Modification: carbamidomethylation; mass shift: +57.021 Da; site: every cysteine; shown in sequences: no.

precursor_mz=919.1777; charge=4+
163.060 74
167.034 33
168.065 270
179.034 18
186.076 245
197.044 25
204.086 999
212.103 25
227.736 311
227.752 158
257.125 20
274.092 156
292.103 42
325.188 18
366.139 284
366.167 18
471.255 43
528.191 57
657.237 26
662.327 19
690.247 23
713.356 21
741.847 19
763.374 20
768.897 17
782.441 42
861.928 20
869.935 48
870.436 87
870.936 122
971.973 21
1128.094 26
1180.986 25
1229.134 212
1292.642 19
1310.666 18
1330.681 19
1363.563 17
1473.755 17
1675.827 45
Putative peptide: ITQQPLTPASQVNLTCQVQK with an N-glycan of about 1420 Da, composition not settled
Match probability: 0.90
Competing matches: none found
Measured neutral mass: 3672.682 Da
Explained peaks: y5 (662.33), y6 (763.37), b4 (471.26), b7 (782.44), b3-H2O (325.19), ox HexNAc-2H2O (168.07), ox HexNAc-H2O (186.08), ox HexNAc (204.09), ox HexHexNAc (366.14), ox Hex2HexNAc (528.19), Y1++ (1229.13), Y2++ (1330.68), int(QQ) (257.13)

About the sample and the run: Proteins were subjected to digestion with trypsin. Fragmentation = HCD.